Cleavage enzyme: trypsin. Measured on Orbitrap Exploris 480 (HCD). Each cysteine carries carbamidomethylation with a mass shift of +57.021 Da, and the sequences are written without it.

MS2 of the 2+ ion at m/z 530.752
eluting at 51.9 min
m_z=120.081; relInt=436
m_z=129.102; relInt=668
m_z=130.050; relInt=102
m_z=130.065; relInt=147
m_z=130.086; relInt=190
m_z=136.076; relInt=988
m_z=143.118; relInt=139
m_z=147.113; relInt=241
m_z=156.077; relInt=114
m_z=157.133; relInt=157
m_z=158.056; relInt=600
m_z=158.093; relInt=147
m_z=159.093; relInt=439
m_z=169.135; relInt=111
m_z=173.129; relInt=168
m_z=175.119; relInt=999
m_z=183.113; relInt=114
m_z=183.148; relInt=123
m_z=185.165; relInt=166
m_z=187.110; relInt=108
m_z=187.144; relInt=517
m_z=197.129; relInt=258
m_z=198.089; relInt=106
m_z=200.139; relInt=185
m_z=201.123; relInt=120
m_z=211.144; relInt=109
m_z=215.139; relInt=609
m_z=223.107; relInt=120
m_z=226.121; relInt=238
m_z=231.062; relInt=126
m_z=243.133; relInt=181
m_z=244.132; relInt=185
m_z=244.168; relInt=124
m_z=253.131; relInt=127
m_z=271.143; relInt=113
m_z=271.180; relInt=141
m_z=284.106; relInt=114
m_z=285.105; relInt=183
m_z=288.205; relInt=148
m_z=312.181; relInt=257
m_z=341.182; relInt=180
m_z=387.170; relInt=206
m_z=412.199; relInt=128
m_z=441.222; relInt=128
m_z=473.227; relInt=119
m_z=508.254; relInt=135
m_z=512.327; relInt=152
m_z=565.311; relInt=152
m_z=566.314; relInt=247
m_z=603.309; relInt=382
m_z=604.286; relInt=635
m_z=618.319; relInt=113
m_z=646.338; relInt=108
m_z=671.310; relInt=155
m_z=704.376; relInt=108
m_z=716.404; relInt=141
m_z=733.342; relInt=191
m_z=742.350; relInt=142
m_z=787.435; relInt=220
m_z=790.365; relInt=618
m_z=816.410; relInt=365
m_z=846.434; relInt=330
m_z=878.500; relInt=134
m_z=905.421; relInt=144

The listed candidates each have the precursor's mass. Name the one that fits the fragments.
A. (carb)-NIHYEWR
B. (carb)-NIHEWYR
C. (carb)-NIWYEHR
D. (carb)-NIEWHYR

C; (carb)-NIWYEHR. Matching the b and y ions to the spectrum gives 4 for A, 4 for B, 7 for C and 4 for D.

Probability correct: 85%
Peak labels: imm Y 136.076; b1 158.056; y1-NH3 158.093; imm W 159.093; y1 175.119; b2-H2O 253.131; b2 271.143; y2 312.181; y5-NH3^2 387.170; y3 441.222; y4 604.286; y5 790.365